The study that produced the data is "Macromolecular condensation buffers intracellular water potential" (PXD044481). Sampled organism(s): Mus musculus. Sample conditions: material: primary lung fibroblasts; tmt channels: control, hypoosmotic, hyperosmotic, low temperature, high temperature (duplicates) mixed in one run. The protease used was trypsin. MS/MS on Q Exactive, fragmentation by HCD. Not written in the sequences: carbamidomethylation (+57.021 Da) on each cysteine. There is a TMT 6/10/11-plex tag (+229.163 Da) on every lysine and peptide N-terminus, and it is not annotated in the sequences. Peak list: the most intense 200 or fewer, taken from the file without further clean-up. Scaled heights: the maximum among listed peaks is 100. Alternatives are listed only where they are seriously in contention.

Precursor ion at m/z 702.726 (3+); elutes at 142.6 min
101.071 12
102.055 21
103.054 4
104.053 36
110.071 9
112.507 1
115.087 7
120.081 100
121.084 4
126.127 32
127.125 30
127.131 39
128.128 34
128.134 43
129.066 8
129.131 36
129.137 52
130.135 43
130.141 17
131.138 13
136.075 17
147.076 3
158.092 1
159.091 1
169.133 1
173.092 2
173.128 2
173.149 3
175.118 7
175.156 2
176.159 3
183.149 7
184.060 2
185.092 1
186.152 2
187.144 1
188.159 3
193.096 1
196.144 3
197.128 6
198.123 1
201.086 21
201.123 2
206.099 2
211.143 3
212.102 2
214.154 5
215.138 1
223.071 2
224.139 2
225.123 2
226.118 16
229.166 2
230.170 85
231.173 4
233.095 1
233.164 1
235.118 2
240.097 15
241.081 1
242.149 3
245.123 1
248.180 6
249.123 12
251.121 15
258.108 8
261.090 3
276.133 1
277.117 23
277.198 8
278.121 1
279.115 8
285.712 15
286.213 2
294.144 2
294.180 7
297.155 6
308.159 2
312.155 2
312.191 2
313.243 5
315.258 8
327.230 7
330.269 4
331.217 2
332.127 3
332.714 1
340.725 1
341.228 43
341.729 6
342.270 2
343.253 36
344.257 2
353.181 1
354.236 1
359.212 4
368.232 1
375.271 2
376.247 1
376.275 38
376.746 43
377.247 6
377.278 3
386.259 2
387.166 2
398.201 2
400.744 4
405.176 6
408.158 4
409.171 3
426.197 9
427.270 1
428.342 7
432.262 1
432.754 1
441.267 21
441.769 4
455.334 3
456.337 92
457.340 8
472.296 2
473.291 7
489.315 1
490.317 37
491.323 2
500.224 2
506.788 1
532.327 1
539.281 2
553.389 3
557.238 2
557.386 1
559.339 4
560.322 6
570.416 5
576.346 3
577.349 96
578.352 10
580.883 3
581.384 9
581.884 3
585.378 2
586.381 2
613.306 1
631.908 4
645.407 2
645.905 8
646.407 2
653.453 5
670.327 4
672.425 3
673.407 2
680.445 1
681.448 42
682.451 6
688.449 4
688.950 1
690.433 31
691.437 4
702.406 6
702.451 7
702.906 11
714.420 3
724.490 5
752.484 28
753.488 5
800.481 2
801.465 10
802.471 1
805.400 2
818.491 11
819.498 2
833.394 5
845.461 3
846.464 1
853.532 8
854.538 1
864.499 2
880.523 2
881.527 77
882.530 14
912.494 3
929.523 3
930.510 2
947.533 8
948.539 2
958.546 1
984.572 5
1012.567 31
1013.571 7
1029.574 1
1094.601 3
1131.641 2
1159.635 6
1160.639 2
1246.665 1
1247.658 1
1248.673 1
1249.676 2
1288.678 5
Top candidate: LLPQAEMFEQLSNK
Match probability: 99%
Lower-ranked matches: -
Mods: only the fixed ones
Chemical formula: C89[13C]8H158N20[15N]2O27S
Monoisotopic mass: 2105.1597 Da
Matched intensity: 77%
Bond coverage: 13 of 13
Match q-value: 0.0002
Protein match: Microtubule-actin cross-linking factor 1, isoforms 1/2/3/4 (Macf1, Q9QXZ0)
Residues: 4181-4194
Order not fixed by the main ion series: none
Peak labels:
101.071 → imm. Q
102.055 → imm. E
104.053 → imm. M
120.081 → imm. F
121.084 → imm. F iso1
126.127 → reporter ion
127.125 → reporter ion
127.131 → reporter ion
128.128 → reporter ion
128.134 → reporter ion
129.131 → reporter ion
129.137 → reporter ion
130.135 → reporter ion
130.141 → reporter ion
131.138 → reporter ion
173.092 → internal AE-CO
173.128 → internal LS-CO
183.149 → internal LP-CO
198.123 → internal PQ-CO
201.086 → internal AE
201.123 → internal LS
211.143 → internal LP
214.154 → internal QL-CO
226.118 → internal PQ
230.170 → cleaved tag
231.173 → cleaved tag iso1
233.095 → internal EM-CO
240.097 → internal EQ-H2O
242.149 → internal QL
249.123 → internal FE-CO
251.121 → internal MF-CO
258.108 → internal EQ
261.090 → internal EM
277.117 → internal FE
278.121 → internal FE iso1
279.115 → internal MF
297.155 → internal PQA
315.258 → a1+
332.127 → internal AEM
343.253 → b1+
344.257 → b1+ iso1
376.275 → y1+
377.278 → y1+ iso1
387.166 → internal FEQ-H2O
400.744 → y5-H2O++
405.176 → internal FEQ
408.158 → internal EMF
426.197 → internal PQAE
428.342 → a2+
456.337 → b2+
457.340 → b2+ iso1
473.291 → y2-NH3+
490.317 → y2+
491.323 → y2+ iso1
553.389 → b3+
557.238 → internal PQAEM
559.339 → y3-H2O+
560.322 → y3-NH3+
577.349 → y3+
578.352 → y3+ iso1
653.453 → a4+
672.425 → y4-H2O+
673.407 → y4-NH3+
681.448 → b4+
682.451 → b4+ iso1
690.433 → y4+
691.437 → y4+ iso1
724.490 → a5+
752.484 → b5+
753.488 → b5+ iso1
800.481 → y5-H2O+
801.465 → y5-NH3+
802.471 → y5-NH3+ iso1
818.491 → y5+
819.498 → y5+ iso1
853.532 → a6+
854.538 → a6+ iso1
864.499 → b6-NH3+
881.527 → b6+
882.530 → b6+ iso1
929.523 → y6-H2O+
930.510 → y6-NH3+
947.533 → y6+
948.539 → y6+ iso1
984.572 → a7+
1012.567 → b7+
1013.571 → b7+ iso1
1094.601 → y7+
1131.641 → a8+
1159.635 → b8+
1160.639 → b8+ iso1
1288.678 → b9+
Another precursor seems to contribute: ELIEMLAISR, charge 2, m/z 702.41; its peaks: y1+ 175.118, b2+ 472.296, b3+ 585.378, b4+ 714.420, b5+ 845.461, b6+ 958.546